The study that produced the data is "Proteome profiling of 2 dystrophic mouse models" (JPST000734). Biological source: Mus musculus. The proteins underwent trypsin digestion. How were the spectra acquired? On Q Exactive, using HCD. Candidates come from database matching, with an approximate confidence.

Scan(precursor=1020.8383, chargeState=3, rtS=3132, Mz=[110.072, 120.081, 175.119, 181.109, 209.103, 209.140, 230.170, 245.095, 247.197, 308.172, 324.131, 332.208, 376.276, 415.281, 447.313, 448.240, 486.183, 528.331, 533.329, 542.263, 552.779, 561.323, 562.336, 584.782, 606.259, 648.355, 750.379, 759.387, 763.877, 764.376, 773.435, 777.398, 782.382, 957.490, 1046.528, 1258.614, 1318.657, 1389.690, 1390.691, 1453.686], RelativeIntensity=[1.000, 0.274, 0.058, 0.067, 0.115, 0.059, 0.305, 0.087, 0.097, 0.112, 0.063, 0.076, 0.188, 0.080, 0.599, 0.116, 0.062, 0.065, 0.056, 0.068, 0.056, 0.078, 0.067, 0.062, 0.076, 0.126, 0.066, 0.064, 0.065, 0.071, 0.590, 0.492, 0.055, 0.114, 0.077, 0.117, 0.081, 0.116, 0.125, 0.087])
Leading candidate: [+229.1629]-W[+31.9898]LSEPM[+15.9949]FVDAHVIPDGTDPNDAK[+229.1629] (85%)
Molecular formula: C130[13C]8H208N30[15N]2O44S
Monoisotopic mass: 3059.4952 Da
Matched intensity: 86%
Bond coverage: 11 of 22
Precursor neutral mass: 3059.493 Da
Order taken from the database: P5-A10, H11-I13, P14-D15, G16-D18, P19-N20
What each peak is:
376.28 y1
447.31 y2
562.34 y3
773.44 y5
1046.53 y8
1258.61 y10
448.24 b1
561.32 b2
648.36 b3
777.40 b4
1453.69 b10
759.39 b4-H2O
957.49 b6-CH4SO
1318.66 b9-CH4SO
1389.69 b10-CH4SO
533.33 a2
181.11 internal-AH-CO
209.10 internal-AH
245.10 internal-PM[+15.9949]
308.17 internal-AHV
324.13 internal-DAH
486.18 internal-PDGTD
606.26 internal-PM[+15.9949]FVD
110.07 imm H
120.08 imm F
230.17 cleaved tag
1390.69 b10-CH4SO+i